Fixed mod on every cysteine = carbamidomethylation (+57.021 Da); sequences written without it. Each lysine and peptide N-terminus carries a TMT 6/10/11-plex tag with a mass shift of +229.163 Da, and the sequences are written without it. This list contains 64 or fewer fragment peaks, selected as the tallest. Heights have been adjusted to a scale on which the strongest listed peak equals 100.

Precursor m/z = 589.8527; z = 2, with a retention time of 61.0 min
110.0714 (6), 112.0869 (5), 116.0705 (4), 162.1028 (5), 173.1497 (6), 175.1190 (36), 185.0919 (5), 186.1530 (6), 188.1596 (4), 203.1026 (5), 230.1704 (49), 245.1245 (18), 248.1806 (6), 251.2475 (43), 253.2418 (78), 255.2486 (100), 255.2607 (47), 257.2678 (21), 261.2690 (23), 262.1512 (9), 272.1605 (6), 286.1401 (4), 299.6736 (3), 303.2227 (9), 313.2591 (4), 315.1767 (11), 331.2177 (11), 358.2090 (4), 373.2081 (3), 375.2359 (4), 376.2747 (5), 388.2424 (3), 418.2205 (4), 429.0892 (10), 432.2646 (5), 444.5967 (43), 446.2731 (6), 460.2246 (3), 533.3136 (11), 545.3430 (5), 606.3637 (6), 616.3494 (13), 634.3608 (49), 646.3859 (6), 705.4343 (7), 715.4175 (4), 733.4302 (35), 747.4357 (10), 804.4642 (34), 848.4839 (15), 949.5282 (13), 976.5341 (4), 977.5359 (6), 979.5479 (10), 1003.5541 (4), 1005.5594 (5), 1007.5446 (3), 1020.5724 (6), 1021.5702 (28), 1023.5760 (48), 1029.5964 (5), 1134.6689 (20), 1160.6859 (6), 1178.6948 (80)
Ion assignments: imm R-NH3 (112.0869), y1 (175.1190), whole tag (230.1704), y2-NH3 (245.1245), y2 (262.1512), internal-TVA (272.1605), a1 (303.2227), b1 (331.2177), y3-NH3 (358.2090), internal-TTVA (373.2081), y3 (375.2359), b2 (432.2646), y4 (446.2731), b3 (533.3136), y5 (545.3430), a4 (606.3637), b4-H2O (616.3494), b4 (634.3608), y6 (646.3859), a5 (705.4343), b5-H2O (715.4175), b5 (733.4302), y7 (747.4357), b6 (804.4642), y8 (848.4839), prec (1178.6948)
Sequence: TTTTVAISR (secure, 99%)
PTMs: only the fixed ones; Monoisotopic mass: 1177.6869 Da; Mass error: +3.3 ppm; Bonds covered: 8 of 8; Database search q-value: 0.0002; Order not fixed by the main ion series: none

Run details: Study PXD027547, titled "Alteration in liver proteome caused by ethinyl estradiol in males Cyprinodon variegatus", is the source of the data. Organism of origin: Cyprinodon variegatus. Sample details: run type: fraction series; material: liver; sex: male; TMT mix: 5 ethinyl estradiol 100 ng/L pools and 5 solvent control (DMSO) pools; time: 7 days exposure. The peptides result from digestion with trypsin. Instrument of acquisition: LTQ Orbitrap Elite.